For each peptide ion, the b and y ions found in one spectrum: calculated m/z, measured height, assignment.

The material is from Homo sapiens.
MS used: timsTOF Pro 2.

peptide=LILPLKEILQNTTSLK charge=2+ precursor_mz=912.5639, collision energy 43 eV
m/z=340.259, I=100 b3;
m/z=1146.636, I=66 y10;
m/z=920.618, I=64 b8;
m/z=1484.868, I=63 y13;
m/z=448.277, I=60 y4;
m/z=791.426, I=59 y7;
m/z=663.367, I=49 y6;
m/z=1161.760, I=40 b10;
m/z=1017.594, I=39 y9;
m/z=678.491, I=11 b6;
m/z=904.510, I=8 y8

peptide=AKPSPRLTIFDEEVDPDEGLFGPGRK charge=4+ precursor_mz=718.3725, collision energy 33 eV
m/z=482.801, I=100 b9++;
m/z=849.938, I=100 b15++;
m/z=331.193, I=84 y6++;
m/z=661.378, I=74 y6;
m/z=774.462, I=72 y7;
m/z=1010.487, I=70 y18++;
m/z=742.891, I=67 b13++;
m/z=481.277, I=65 b5;
m/z=758.376, I=60 y14++;
m/z=1049.010, I=56 b19++;
m/z=1105.552, I=55 b20++;
m/z=586.807, I=53 y11++;
m/z=1172.606, I=53 y11;
m/z=678.370, I=49 b12++;
m/z=1020.500, I=49 b18++;
m/z=457.288, I=47 y4;
m/z=960.526, I=45 y9;
m/z=880.410, I=44 y16++;
m/z=644.320, I=42 y12++;
m/z=1075.553, I=40 y10;
m/z=955.978, I=38 b17++;
m/z=480.767, I=33 y9++;
m/z=964.594, I=31 b9;
m/z=514.310, I=30 y5;
m/z=1061.010, I=30 y19++;
m/z=1287.645, I=30 y23++;
m/z=1207.597, I=29 b22++;
m/z=831.484, I=21 y8;
m/z=792.425, I=17 b14++;
m/z=1111.662, I=5 b10

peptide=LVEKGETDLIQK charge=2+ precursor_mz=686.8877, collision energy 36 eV
m/z=527.319, I=100 b5;
m/z=1031.573, I=89 y9;
m/z=656.361, I=75 b6;
m/z=903.478, I=70 y8;
m/z=388.255, I=61 y3;
m/z=717.414, I=58 y6;
m/z=1098.604, I=56 b10;
m/z=501.340, I=55 y4;
m/z=872.436, I=54 b8;
m/z=757.409, I=53 b7;
m/z=470.297, I=52 b4;
m/z=846.457, I=51 y7;
m/z=985.520, I=45 b9;
m/z=275.171, I=38 y2;
m/z=1160.616, I=34 y10;
m/z=342.202, I=30 b3;
m/z=1226.663, I=27 b11;
m/z=616.366, I=19 y5

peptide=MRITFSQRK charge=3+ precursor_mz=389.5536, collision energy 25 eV
m/z=518.307, I=100 y8++;
m/z=510.774, I=48 b8++;
m/z=303.214, I=42 y2;
m/z=259.656, I=42 y4++;
m/z=431.272, I=39 y3;
m/z=518.305, I=39 y4;
m/z=502.281, I=35 b4;
m/z=665.373, I=34 y5;
m/z=401.233, I=34 b3;
m/z=288.149, I=33 b2;
m/z=649.349, I=31 b5;
m/z=766.421, I=27 y6

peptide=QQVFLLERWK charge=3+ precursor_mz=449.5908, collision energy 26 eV
m/z=489.293, I=100 y3;
m/z=496.290, I=91 y7++;
m/z=844.504, I=50 y6;
m/z=366.214, I=46 y5++;
m/z=1090.641, I=42 y8;
m/z=731.420, I=38 y5;
m/z=618.336, I=32 y4

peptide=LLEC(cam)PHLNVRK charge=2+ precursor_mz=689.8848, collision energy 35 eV
m/z=356.218, I=100 b3;
m/z=863.521, I=96 y7;
m/z=516.325, I=92 y4;
m/z=629.409, I=92 y5;
m/z=303.214, I=91 y2;
m/z=402.282, I=80 y3;
m/z=766.468, I=78 y6;
m/z=613.301, I=75 b5;
m/z=516.249, I=73 b4;
m/z=1152.594, I=68 y9;
m/z=750.360, I=66 b6;
m/z=863.444, I=63 b7;
m/z=1023.552, I=35 y8;
m/z=1076.556, I=29 b9

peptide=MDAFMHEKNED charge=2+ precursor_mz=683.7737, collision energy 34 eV
m/z=263.087, I=100 y2;
m/z=634.268, I=76 y5;
m/z=1235.500, I=75 y10;
m/z=771.327, I=72 y6;
m/z=247.075, I=68 b2;
m/z=862.322, I=57 b7;
m/z=318.112, I=54 b3;
m/z=733.280, I=51 b6;
m/z=1104.460, I=48 b9;
m/z=1049.436, I=47 y8;
m/z=902.367, I=46 y7;
m/z=990.417, I=41 b8;
m/z=465.180, I=38 b4

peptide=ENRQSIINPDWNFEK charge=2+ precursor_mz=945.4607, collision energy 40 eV
m/z=276.155, I=100 y2;
m/z=1052.548, I=90 b9;
m/z=935.426, I=77 y7;
m/z=955.496, I=73 b8;
m/z=537.267, I=72 y4;
m/z=838.373, I=70 y6;
m/z=1162.553, I=68 y9;
m/z=723.346, I=66 y5;
m/z=841.453, I=62 b7;
m/z=1353.655, I=51 b11;
m/z=1167.575, I=27 b10

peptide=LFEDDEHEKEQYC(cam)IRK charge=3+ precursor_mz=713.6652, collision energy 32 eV
m/z=939.918, I=100 y14++;
m/z=760.370, I=72 y11++;
m/z=261.160, I=70 b2;
m/z=996.941, I=69 b15++;
m/z=875.397, I=66 y13++;
m/z=1013.452, I=63 y15++;
m/z=695.848, I=58 y10++;
m/z=1253.631, I=54 y9;
m/z=867.451, I=52 y6;
m/z=1124.588, I=52 y8;
m/z=817.883, I=49 y12++;
m/z=390.202, I=48 b3;
m/z=505.229, I=40 b4;
m/z=996.493, I=31 y7;
m/z=576.329, I=28 y4;
m/z=562.798, I=7 y8++;
m/z=739.392, I=6 y5

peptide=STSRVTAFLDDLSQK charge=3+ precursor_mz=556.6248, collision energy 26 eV
m/z=705.341, I=100 y6;
m/z=740.394, I=51 y13++;
m/z=703.373, I=45 b7;
m/z=352.190, I=43 b7++;
m/z=483.251, I=40 y8++;
m/z=362.203, I=38 y3;
m/z=1036.531, I=37 y9;
m/z=432.220, I=33 b4;
m/z=425.725, I=31 b8++;
m/z=590.314, I=29 y5;
m/z=965.494, I=28 y8;
m/z=409.716, I=28 y7++;
m/z=818.425, I=27 y7;
m/z=475.287, I=22 y4;
m/z=850.442, I=18 b8;
m/z=963.526, I=17 b9;
m/z=531.289, I=16 b5;
m/z=632.336, I=15 b6;
m/z=697.352, I=7 b13++

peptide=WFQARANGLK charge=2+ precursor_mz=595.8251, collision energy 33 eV
m/z=760.389, I=100 b6;
m/z=931.453, I=97 b8;
m/z=857.495, I=86 y8;
m/z=1004.564, I=72 y9;
m/z=533.251, I=60 b4;
m/z=689.352, I=58 b5;
m/z=317.218, I=50 y3;
m/z=874.432, I=47 b7;
m/z=1044.537, I=45 b9;
m/z=431.261, I=40 y4;
m/z=334.155, I=38 b2;
m/z=462.214, I=36 b3;
m/z=502.298, I=26 y5;
m/z=729.437, I=17 y7